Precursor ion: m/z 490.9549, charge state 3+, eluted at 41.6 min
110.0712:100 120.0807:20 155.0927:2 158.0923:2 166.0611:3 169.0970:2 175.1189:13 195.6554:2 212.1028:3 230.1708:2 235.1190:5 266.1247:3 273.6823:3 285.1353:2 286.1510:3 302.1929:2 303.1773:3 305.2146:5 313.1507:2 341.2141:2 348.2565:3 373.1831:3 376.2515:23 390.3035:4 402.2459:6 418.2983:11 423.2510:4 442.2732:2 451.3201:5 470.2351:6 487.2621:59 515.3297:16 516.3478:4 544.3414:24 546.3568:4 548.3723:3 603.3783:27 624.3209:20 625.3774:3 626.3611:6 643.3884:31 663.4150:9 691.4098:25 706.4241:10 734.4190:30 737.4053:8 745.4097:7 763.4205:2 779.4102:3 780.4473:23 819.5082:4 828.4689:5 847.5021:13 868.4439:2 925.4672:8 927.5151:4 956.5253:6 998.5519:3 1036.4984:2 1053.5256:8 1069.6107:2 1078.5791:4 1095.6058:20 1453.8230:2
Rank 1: (+304.21)-APAFHQLVQR (confident, 99%)
Elemental formula: C61[13C]7H108N18[15N]2O16
Error: +0.1 ppm
Explained intensity: 58%
Bond coverage: 9 of 9
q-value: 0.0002
Protein match: Zinc finger, SWIM-type containing 8 (Zswim8, A0A8I6B124)
Residues whose order the peaks leave open: none
Labelled peaks: 110.0712 imm(H), 120.0807 imm(F), 158.0923 y1-17, 169.0970 internal PA, 175.1189 y1, 266.1247 internal HQ, 285.1353 internal FH, 286.1510 y2-17, 303.1773 y2, 305.2146 tag ion, 348.2565 a1, 376.2515 b1, 402.2459 y3, 515.3297 y4, 516.3478 a3, 544.3414 b3, 626.3611 y5-17, 643.3884 y5, 663.4150 a4, 691.4098 b4, 763.4205 y6-17, 780.4473 y6, 828.4689 b5, 927.5151 y7, 956.5253 b6, 998.5519 y8, 1069.6107 b7, 1078.5791 y9-17, 1095.6058 y9
Further peaks fit a co-eluting peptide: (+304.21)-IQGMLHPNTR, 3+, precursor 490.94. Ions: 487.2621 y4, 546.3568 b2, 603.3783 b3, 624.3209 y5, 734.4190 b4, 737.4053 y6, 847.5021 b5, 868.4439 y7, 925.4672 y8, 1053.5256 y9

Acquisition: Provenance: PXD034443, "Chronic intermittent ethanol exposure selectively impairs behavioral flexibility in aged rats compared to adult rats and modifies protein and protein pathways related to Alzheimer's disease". Origin (species): Rattus norvegicus. Recorded for this sample: material: hippocampus; time: aged (70 weeks old at start); tmt mix: ethanol gavage and water gavage rats; fraction: 12. Digestion of the proteins employed trypsin. Run on Q Exactive HF.